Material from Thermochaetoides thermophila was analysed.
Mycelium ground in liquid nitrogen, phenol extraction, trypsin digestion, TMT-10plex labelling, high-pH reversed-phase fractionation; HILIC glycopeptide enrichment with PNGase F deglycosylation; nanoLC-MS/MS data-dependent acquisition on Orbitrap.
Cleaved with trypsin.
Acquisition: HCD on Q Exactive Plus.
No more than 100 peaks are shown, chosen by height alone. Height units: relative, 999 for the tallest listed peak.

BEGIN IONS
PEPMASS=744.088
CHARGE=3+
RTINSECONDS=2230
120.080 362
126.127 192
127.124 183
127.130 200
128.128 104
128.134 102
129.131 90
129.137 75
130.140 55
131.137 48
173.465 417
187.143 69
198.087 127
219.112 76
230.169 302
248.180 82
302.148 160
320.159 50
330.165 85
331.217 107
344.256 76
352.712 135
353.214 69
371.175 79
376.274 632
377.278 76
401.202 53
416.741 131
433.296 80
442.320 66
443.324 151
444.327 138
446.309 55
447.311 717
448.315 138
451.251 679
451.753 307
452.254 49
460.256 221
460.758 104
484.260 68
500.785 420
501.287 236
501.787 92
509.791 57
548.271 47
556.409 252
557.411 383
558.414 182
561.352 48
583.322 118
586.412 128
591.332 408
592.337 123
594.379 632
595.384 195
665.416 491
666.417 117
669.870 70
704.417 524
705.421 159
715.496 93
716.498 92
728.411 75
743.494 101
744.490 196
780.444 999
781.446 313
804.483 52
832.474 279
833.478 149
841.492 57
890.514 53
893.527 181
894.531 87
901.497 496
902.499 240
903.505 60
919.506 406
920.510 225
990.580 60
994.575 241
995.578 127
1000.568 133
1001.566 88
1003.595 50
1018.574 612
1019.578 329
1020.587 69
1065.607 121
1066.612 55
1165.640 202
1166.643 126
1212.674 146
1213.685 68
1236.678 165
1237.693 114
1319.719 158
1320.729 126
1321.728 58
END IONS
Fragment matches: y1 (376.274), y2 (447.311), y3 (594.379), y4 (665.416), y5 (780.444), y6 (893.527), y7 (994.575), y8 (1065.607), y9 (1212.674), b1 (331.217), b3 (591.332), b4 (704.417), b5 (832.474), b6 (919.506), b7 (1018.574), b8 (1165.640), b9 (1236.678), b6-18 (901.497), b7-18 (1000.568), b10-18 (1319.719), a5 (804.483), a7 (990.580), int. FA (219.112), int. FAT-18 (302.148), int. FAT (320.159), int. TID (330.165), int. ATID (401.202), immonium F (120.080), intact tag (230.169), reporter ion (126.127), reporter ion (127.124), reporter ion (127.130), reporter ion (128.128), reporter ion (128.134), reporter ion (129.131), reporter ion (129.137), reporter ion (130.140), reporter ion (131.137), y1 isotope (377.278), y2 isotope (448.315), b3 isotope (592.337), y3 isotope (595.384), y4 isotope (666.417), b4 isotope (705.421), y5 isotope (781.446), b5 isotope (833.478), y6 isotope (894.531), b6-18 isotope (902.499), b6-18 2nd isotope (903.505), b6 isotope (920.510), y7 isotope (995.578), b7-18 isotope (1001.566), b7 isotope (1019.578), b7 2nd isotope (1020.587), y8 isotope (1066.612), b8 isotope (1166.643), y9 isotope (1213.685), b10-18 isotope (1320.729), b10-18 2nd isotope (1321.728)
Leading candidate: [TMT6plex]-TPYLQSVFATIDAFAK[TMT6plex] 99%
Molecular formula: C100[13C]8H166N20[15N]2O28; Theoretical neutral mass: 2229.2451 Da; Backbone bonds with an ion: 14 of 15; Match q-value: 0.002; Termini: one end was not made by the enzyme; Residues the ladder does not order: P2-Y3